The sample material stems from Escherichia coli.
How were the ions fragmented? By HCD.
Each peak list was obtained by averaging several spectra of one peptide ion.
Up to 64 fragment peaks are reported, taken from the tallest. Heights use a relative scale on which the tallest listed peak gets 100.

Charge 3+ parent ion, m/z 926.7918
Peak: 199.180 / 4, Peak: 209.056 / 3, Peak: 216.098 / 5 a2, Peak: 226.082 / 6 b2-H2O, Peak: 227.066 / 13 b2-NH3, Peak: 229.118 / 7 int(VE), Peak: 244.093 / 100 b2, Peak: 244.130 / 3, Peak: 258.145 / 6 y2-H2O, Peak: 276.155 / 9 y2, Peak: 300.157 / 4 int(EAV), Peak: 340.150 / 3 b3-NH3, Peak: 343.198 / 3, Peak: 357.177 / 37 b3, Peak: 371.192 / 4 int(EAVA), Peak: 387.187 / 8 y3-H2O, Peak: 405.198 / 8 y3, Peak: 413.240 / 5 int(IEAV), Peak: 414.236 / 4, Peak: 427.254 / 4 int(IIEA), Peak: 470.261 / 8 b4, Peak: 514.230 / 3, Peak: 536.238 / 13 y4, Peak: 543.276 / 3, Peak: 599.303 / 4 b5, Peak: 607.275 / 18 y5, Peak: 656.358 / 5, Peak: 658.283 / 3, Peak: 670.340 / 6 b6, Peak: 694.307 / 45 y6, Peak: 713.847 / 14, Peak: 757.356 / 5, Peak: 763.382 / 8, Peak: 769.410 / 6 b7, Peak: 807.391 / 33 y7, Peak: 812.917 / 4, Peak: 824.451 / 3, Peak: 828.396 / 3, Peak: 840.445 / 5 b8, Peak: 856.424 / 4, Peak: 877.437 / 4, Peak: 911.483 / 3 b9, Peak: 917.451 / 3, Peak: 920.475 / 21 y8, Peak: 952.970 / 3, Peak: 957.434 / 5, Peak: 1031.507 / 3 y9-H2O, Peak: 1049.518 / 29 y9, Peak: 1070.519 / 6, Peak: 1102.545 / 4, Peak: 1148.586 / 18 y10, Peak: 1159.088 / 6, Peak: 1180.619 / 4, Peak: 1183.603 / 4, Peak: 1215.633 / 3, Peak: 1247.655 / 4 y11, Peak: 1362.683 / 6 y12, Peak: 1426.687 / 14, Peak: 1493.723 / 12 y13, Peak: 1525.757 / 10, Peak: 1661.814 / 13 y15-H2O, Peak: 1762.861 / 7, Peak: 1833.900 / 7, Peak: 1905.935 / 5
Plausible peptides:
* DQIIEAVAAM[Carbamidomethyl]SVMDVVELISAMEEK, 95%
* DQIIEAVAAMSVM[Carbamidomethyl]DVVELISAMEEK, 5%
Modifications: carbamidomethylation on M10
Share of listed intensity explained: 75%
Bonds covered: 20 of 24
Organism: Escherichia coli
Stretches of unproven order: D1-Q2, M10-V12, E24-K25